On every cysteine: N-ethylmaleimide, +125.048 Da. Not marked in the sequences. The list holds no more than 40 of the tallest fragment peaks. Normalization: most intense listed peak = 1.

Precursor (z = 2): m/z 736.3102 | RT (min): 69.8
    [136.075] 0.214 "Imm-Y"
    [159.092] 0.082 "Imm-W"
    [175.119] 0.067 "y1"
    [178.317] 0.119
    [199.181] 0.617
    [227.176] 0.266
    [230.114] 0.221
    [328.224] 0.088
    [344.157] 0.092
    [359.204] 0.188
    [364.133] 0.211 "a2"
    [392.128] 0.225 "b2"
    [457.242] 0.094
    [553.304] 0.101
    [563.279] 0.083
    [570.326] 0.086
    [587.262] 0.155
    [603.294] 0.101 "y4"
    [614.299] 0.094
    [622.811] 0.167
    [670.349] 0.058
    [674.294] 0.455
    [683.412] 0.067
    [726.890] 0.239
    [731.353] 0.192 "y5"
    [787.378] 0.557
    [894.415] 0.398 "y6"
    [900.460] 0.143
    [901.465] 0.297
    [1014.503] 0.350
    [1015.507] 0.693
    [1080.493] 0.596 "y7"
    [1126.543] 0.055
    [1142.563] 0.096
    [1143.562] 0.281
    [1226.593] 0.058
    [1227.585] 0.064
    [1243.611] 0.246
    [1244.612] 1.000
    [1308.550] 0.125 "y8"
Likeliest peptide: YCWYQCTVR
Estimated probability: 99%
Runners-up: none close
Calculated monoisotopic mass: 1470.6060 Da
Mass error: -0.1 ppm
Intensity explained: 24%
Bonds covered: 6 of 8
Observed mass: 1470.606 Da

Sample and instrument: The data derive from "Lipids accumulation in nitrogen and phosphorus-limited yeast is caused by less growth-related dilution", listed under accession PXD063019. Species in the dataset: Yarrowia lipolytica and Rhodotorula toruloides. Conditions of this sample: strain: IFO0880; material: cells; method: label-free data-dependent acquisition, Orbitrap Fusion Lumos. Peptides were generated by digestion with trypsin. These are HCD spectra.